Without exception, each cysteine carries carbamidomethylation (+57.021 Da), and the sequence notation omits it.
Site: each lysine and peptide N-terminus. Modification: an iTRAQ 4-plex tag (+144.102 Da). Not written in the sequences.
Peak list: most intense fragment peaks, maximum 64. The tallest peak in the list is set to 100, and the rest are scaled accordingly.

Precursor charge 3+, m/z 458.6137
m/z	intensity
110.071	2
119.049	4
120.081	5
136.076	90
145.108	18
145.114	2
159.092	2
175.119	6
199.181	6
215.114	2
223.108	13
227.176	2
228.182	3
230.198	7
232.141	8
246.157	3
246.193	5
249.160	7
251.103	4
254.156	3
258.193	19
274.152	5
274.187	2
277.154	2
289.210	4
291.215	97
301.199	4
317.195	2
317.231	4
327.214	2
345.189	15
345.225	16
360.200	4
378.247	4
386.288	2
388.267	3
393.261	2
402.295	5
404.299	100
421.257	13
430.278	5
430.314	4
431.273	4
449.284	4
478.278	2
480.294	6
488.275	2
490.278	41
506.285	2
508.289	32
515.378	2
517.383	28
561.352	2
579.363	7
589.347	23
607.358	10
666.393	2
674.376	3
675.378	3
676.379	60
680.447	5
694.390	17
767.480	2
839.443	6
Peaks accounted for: imm Y (136.076) | intact tag (145.108) | int(LL-CO) (199.181) | int(YS-CO) (223.108) | int(LL) (227.176) | a(1) (230.198) | int(YL-CO) (249.160) | int(YS) (251.103) | b(1) (258.193) | y(1)-NH3 (274.187) | int(YL) (277.154) | y(1) (291.215) | y(2)-H2O (386.288) | a(2) (393.261) | y(2) (404.299) | b(2) (421.257) | a(3) (480.294) | b(3)-H2O (490.278) | b(3) (508.289) | y(3) (517.383) | a(4) (579.363) | b(4)-H2O (589.347) | b(4) (607.358) | a(5) (666.393) | b(5)-H2O (676.379) | y(4) (680.447) | b(5) (694.390) | y(5) (767.480) | b(6)-H2O (839.443)
Assignment: LYSVSYLLK, 0.99
Modifications: only the fixed ones | Chemical formula: C61[13C]6H108N12[15N]2O16 | Theoretical neutral mass: 1372.8210 Da | Backbone bonds with an ion: 8 of 8 | Taxon: Mus musculus | Neutral mass: 1372.819 Da | Residues whose order the peaks leave open: none

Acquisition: The sample was taken from Mus musculus. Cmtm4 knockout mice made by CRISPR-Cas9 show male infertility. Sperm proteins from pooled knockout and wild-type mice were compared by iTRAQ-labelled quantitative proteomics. Sample details: material: sperm; itraq mix: Cmtm4 knockout and wild type. Proteolysis: trypsin. Measured on Q Exactive.